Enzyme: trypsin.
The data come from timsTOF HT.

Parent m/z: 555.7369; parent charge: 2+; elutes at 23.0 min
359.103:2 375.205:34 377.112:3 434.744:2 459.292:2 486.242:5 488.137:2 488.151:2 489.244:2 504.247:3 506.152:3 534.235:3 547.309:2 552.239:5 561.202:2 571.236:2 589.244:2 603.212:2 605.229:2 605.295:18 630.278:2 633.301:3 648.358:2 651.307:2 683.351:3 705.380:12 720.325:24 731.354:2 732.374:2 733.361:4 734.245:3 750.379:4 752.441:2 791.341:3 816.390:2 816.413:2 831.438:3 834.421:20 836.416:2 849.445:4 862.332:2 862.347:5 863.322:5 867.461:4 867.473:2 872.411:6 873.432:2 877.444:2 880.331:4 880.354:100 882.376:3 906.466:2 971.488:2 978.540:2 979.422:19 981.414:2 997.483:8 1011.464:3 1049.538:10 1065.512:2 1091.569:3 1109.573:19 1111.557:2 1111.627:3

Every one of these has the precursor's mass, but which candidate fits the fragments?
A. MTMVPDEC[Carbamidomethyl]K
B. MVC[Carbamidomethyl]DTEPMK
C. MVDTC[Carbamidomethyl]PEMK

B - MVC[Carbamidomethyl]DTEPMK. For the b and y ions, the match counts are 1 for A, 6 for B and 3 for C.

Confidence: 99%
Explained peaks:
* 359.103 = C[Carbamidomethyl]DT-18 internal
* 375.205 = y3
* 377.112 = C[Carbamidomethyl]DT internal
* 486.242 = y4-18
* 504.247 = y4
* 506.152 = C[Carbamidomethyl]DTE internal
* 605.295 = y5
* 720.325 = y6
* 862.347 = y7-18
* 863.322 = y7-17
* 880.354 = y7
* 979.422 = y8